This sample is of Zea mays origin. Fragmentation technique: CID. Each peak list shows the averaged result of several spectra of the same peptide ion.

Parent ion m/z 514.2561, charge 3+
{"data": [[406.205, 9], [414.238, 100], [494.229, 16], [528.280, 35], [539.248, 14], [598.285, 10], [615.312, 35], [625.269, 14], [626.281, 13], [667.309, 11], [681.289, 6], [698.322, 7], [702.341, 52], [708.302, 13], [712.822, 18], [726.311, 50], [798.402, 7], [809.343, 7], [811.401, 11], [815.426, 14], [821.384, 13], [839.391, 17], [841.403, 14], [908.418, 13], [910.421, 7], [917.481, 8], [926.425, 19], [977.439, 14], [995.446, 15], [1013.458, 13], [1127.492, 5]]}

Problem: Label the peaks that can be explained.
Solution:
y4: 414.238
b4: 494.229
y5: 528.280
y6-NH3: 598.285
y6: 615.312
b5: 625.269
a6: 698.322
y7: 702.341
b6-H2O: 708.302
y13-NH3^2+: 712.822
b6: 726.311
y8-NH3: 798.402
a7: 811.401
y8: 815.426
b7-H2O: 821.384
b7: 839.391
b8-H2O: 908.418
b8: 926.425
b9-H2O: 995.446
b9: 1013.458
b10: 1127.492

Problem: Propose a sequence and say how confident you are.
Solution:
1) VQEHMTLSSNPAAR 99%

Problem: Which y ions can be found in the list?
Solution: y4, y5, y6, y7 and y8.

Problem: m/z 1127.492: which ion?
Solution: The peak at m/z 1127.492 belongs to b10, i.e. the first 10 residues (VQEHMTLSSN), charge 1+.

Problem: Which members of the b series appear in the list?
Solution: b4, b5, b6, b7, b8, b9 and b10.